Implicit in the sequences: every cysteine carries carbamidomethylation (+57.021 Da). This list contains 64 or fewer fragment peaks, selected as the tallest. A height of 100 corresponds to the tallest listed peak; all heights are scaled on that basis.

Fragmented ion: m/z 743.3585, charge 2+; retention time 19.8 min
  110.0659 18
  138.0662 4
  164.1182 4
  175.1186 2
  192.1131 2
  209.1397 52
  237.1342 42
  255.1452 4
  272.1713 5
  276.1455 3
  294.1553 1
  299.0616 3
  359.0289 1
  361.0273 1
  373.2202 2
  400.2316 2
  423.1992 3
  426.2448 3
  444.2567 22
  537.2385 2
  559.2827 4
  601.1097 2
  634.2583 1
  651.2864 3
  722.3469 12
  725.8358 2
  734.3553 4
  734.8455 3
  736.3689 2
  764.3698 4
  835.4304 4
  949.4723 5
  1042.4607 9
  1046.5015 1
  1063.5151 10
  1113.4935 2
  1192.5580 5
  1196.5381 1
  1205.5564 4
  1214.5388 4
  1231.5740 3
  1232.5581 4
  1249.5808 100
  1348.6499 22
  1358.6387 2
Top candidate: HVGENNIYDATPR
Reliability: very high
Mods: none
Formula: C63H96N20O22
Calculated mass: 1484.7008 Da
Precursor mass error: +1.1 ppm
Backbone bonds with an ion: 12 of 12
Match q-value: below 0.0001
Protein: Uncharacterized protein (SMACR_06808, A0A8S8ZMI6)
Position in protein: 1676-1688
Species: Sordaria macrospora
Measured neutral mass: 1484.702 Da
Labelled peaks: 175.12 = y1, 209.14 = a2, 237.13 = b2, 255.15 = y2-NH3, 272.17 = y2, 276.15 = b3-H2O, 294.16 = b3, 373.22 = y3, 423.20 = b4, 426.24 = y4-H2O, 444.26 = y4, 537.24 = b5, 559.28 = y5, 634.26 = b6-NH3, 651.29 = b6, 722.35 = y6, 734.36 = parent-H2O^2, 734.85 = parent-NH3^2, 736.37 = a7, 764.37 = b7, 835.43 = y7, 949.47 = y8, 1042.46 = b9, 1063.52 = y9, 1113.49 = b10, 1192.56 = y10, 1196.54 = b11-H2O, 1214.54 = b11, 1231.57 = y11-H2O, 1232.56 = y11-NH3, 1249.58 = y11, 1348.65 = y12

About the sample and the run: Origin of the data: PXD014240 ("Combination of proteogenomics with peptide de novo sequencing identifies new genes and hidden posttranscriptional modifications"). Sample from Sordaria macrospora. Sample conditions: strain: R19027 (wild type); genotype: wild type; genome: PRJNA391581; material: mycelium; time: 7 days; medium: BMM liquid medium; method: trypsin digestion, pH 8. Protease used: trypsin.